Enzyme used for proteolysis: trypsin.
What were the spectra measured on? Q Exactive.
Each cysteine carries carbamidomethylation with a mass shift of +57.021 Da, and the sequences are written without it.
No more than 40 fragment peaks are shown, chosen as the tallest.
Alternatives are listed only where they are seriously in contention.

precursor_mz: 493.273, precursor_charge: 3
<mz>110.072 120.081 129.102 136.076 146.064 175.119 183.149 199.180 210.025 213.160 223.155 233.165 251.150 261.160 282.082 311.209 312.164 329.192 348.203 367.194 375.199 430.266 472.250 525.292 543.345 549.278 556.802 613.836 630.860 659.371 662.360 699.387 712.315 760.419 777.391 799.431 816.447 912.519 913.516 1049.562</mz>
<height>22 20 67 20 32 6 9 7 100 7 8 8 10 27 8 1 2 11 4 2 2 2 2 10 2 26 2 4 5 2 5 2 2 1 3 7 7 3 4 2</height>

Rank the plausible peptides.
SKLTISADLGYGPR
Confidence: 99%

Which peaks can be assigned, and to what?
immonium Y: 136.076
y_1: 175.119
b_3-H2O: 311.209
y_3-NH3: 312.164
y_3: 329.192
b_4: 430.266
b_5: 543.345
y_5: 549.278
y_6: 662.360
y_7: 777.391
b_8-NH3: 799.431
b_8: 816.447

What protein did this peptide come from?
peptidylprolyl isomerase (FKBP-2, Q27462), residues 73 to 86 (other genes whose proteins hold it: 1).